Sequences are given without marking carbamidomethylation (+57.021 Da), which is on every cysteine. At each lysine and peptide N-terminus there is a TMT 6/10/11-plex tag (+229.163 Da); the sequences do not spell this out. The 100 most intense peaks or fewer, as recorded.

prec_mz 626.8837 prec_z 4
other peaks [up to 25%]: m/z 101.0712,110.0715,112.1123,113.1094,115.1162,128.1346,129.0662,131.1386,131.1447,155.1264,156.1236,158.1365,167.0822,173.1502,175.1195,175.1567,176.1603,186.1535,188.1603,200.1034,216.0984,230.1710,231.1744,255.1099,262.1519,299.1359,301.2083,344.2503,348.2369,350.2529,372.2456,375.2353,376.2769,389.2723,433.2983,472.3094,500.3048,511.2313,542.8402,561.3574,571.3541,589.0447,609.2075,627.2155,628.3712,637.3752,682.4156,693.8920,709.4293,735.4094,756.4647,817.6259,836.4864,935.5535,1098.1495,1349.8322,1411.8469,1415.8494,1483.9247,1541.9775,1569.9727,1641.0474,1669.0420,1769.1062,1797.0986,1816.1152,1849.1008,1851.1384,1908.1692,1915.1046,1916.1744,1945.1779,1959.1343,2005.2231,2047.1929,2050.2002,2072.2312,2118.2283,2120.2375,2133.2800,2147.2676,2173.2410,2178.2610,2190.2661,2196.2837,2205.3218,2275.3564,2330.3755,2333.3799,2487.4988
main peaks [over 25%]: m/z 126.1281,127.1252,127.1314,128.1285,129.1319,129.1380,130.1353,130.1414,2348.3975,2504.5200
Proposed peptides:
* AAQPGSGKGKVQFQGK (confidence 0.99)
Modified residues: only the fixed ones
Formula: C101[13C]16H194N26[15N]4O29
Precursor error: +0.4 ppm
Explained intensity: 66%
Cleavages seen: 12 of 15
Source protein: Lupus La protein (SSB, P05455)
Position in protein: 345-360
Taxon: Homo sapiens
Observed mass: 2503.506 Da
Annotated peaks: y1 376.2769, y2 433.2983, y3 561.3574, y5 836.4864, y6 935.5535, y8 1349.8322, y11 1851.1384, y12 1908.1692, y13 2005.2231, y14 2133.2800, b1 301.2083, b2 372.2456, b3 500.3048, b10 1569.9727, b11 1669.0420, b12 1797.0986, b14 2072.2312, a2 344.2503, a3 472.3094, a10 1541.9775, a11 1641.0474, a12 1769.1062, precursor 2504.5200, immonium Q 101.0712, intact tag 230.1710, tag reporter 126.1281, tag reporter 127.1252, tag reporter 127.1314, tag reporter 128.1285, tag reporter 128.1346, tag reporter 129.1319, tag reporter 129.1380, tag reporter 130.1353, tag reporter 130.1414, tag reporter 131.1386, tag reporter 131.1447, intact tag isotope 231.1744

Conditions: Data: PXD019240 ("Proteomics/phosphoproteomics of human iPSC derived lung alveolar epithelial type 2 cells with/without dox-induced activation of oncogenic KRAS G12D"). Species: Homo sapiens. Human iPSC-derived alveolar epithelial type 2 cells (iAEC2s) engineered with a doxycycline-inducible oncogenic KRAS G12D cassette were used to model the earliest events of lung adenocarcinoma initiation. Dox-exposed and vehicle-exposed cells were compared by TMT-labelled deep proteomics and phosphoproteomics; all eight samples were pooled in one TMT set, so every run holds both conditions. Recorded for this sample: strain: iPSC line with NKX2-1 GFP and SFTPC tdTomato reporters; material: iPSC-derived alveolar epithelial type 2 cells; genotype: doxycycline-inducible KRAS G12D in AAVS1; extract: phosphopeptide enrichment; tmt mix: doxycycline vs vehicle. Proteolysis was carried out with trypsin. Instrument = Q Exactive HF-X. Fragment m/z values are singly charged equivalents where a charge could be assigned, and as recorded otherwise.